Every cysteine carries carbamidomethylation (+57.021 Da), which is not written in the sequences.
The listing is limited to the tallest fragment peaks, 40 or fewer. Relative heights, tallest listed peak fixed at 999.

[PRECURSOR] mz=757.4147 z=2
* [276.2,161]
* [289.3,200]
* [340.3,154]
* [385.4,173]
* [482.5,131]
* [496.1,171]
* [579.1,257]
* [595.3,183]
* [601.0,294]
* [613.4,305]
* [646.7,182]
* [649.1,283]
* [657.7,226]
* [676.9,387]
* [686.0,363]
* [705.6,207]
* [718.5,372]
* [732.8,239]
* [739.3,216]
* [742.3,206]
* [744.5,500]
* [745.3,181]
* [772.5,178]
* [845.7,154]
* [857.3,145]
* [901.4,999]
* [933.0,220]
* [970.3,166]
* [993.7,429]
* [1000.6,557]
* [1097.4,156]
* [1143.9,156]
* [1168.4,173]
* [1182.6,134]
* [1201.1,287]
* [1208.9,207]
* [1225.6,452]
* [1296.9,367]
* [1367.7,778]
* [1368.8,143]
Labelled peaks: y3+ at 289.3, y7+ at 772.5, y8+ at 901.4, y9+ at 1000.6, y11++ at 601.0, y12++ at 657.7, b6+ at 613.4, b7+ at 742.3, b10+ at 1097.4, b11+ at 1225.6, b12+ at 1296.9, b13+ at 1367.7, y11-H2O+ at 1182.6, b6-H2O+ at 595.3, b13+ isotope at 1368.8
ID: SLLGE[+14.0157]VEQNLQAAK (confidence 90%)
Mods: methylation on E5; Monoisotopic mass: 1512.8148 Da; Mass error: +0.0 ppm; Share of listed intensity explained: 47%; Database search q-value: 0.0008; Protein: Periplakin (PPL, O60437); Observed mass: 1512.815 Da

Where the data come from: The sample was taken from Homo sapiens. The study asks how the paralogous pseudokinases NRBP1 and NRBP2 regulate LINE1 retrotransposition. Endogenous NRBP1/2 was immunoprecipitated from MCF-7 cells with an antibody recognising both proteins and compared with a normal rabbit IgG control, in three replicates, to define the interactome. Recorded for this sample: strain: MCF-7; material: cells; extract: immunoprecipitate, in-gel trypsin digest. Proteins were proteolysed with trypsin. Low-resolution MS/MS; allow 0.5 m/z on fragment masses.